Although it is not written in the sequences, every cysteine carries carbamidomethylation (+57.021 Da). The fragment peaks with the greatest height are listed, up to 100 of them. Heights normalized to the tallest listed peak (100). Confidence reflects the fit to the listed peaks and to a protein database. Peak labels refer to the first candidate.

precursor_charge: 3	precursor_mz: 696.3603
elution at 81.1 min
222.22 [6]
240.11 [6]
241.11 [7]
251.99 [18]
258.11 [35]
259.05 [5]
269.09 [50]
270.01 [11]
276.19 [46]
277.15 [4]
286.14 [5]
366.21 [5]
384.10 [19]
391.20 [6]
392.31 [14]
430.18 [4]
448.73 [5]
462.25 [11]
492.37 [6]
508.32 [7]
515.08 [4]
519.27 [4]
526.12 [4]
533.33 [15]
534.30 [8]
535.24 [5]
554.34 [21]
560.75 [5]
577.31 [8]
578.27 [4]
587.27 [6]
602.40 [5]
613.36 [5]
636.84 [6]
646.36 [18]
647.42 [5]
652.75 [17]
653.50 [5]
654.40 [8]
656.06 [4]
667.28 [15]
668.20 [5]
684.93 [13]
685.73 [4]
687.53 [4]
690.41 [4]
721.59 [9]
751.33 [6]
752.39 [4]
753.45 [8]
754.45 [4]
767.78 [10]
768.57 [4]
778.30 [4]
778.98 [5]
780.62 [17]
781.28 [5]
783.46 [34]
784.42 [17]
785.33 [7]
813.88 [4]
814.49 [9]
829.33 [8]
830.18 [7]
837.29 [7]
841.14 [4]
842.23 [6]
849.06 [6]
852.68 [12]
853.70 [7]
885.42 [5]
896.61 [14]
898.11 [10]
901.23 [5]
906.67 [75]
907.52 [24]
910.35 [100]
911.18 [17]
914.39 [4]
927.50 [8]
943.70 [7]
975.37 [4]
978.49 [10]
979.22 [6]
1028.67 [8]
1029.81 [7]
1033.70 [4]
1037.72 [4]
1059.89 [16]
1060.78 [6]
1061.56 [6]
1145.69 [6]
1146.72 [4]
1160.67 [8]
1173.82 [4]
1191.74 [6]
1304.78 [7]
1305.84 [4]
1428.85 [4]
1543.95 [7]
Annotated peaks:
276.19,y2 +EK
391.20,y3 +D
462.25,y4 +A
533.33,y5 +A
646.36,y6 +L
783.46,y7 +H
392.31,y7^2+
896.61,y8 +L
1160.67,y10 +TY
654.40,y11^2+ +F
767.78,y13^2+ +LL
852.68,y15^2+ +GL
910.35,y16^2+ +D
978.49,y17^2+ +H
269.09,b2 +MH
384.10,b3 +D
554.34,b5 +GL
667.28,b6 +L
780.62,b7 +L
927.50,b8 +F
1028.67,b9 +T
1191.74,b10 +Y
1304.78,b11 +L
721.59,b12^2+ +H
849.06,b15^2+ +LAA
906.67,b16^2+ +D
258.11,y2-18
366.21,b3-18
241.11,a2
652.75,b11^2+ or y17^3+
647.42,y6 iso1
668.20,b6 iso1
784.42,y7 iso1
1305.84,b11 iso1
Best match: MHDGLLLFTYLHLAADEK
Confidence in the match: 99%
Mods: none
Elemental formula: C96H147N23O27S
Precursor mass error: +1.6 ppm
Matched intensity: 60%
Backbone bonds with an ion: 15 of 17
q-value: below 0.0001
Taxon: Cutibacterium granulosum

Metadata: The sample analysed here came from Cutibacterium granulosum DSM 20700. The sample was digested using trypsin. Instrument = Orbitrap Fusion Lumos; fragmentation = CID. The fragment scans are low resolution (about ±0.5 m/z).